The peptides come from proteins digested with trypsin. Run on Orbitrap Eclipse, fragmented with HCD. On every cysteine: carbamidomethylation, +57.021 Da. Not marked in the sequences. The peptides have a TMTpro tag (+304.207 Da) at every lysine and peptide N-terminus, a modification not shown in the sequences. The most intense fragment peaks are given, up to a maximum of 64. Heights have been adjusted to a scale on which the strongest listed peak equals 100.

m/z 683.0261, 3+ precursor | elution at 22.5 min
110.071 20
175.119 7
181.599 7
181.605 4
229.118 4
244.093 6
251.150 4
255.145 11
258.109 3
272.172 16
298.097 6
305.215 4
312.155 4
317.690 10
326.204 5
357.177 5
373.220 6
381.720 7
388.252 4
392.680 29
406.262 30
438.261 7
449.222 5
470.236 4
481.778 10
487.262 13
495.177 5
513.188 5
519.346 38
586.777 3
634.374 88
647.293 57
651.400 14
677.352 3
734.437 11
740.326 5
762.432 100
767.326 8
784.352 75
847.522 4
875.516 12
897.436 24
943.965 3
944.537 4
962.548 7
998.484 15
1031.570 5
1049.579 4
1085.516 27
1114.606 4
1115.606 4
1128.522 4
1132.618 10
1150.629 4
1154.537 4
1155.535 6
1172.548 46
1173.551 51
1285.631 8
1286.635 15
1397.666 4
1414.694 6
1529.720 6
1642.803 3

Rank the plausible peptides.
TLDQLSSTIHCNTPR
Match probability: 99%
Competing matches: none found

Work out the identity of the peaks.
762.432 is b4, 634.374 is b3, 784.352 is y6, 647.293 is y5, 1173.551 is y10 isotope, 1172.548 is y10, 519.346 is b2, 406.262 is b1, 392.680 is y6^2, 1085.516 is y9, 897.436 is y7, 110.071 is imm(H), 272.172 is y2, 998.484 is y8, 487.262 is y4, 875.516 is b5, 734.437 is a4, 255.145 is y2-NH3, 1132.618 is b8-H2O, 1285.631 is y11, 767.326 is y6-NH3, 175.119 is y1, 962.548 is b6, 298.097 is internal-HC, 244.093 is internal-DQ, 373.220 is y3, 449.222 is y7^2, 1031.570 is b7-H2O, 513.188 is internal-HCNT, 357.177 is internal-LDQ, 847.522 is a5, 229.118 is internal-LD, 305.215 is intact tag, 944.537 is b6-H2O, 251.150 is internal-IH, 1150.629 is b8, 1154.537 is y10-H2O, 470.236 is y4-NH3, 1049.579 is b7, 677.352 is prec-NH3^3, 586.777 is y10^2

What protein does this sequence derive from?
tRNA (guanine(26)-N(2))-dimethyltransferase (Trmt1, Q3TX08), residues 446 to 460.

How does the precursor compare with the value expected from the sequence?
With a calculated m/z of 683.0236, the error comes to +3.7 ppm.

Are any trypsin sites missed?
Count: 0.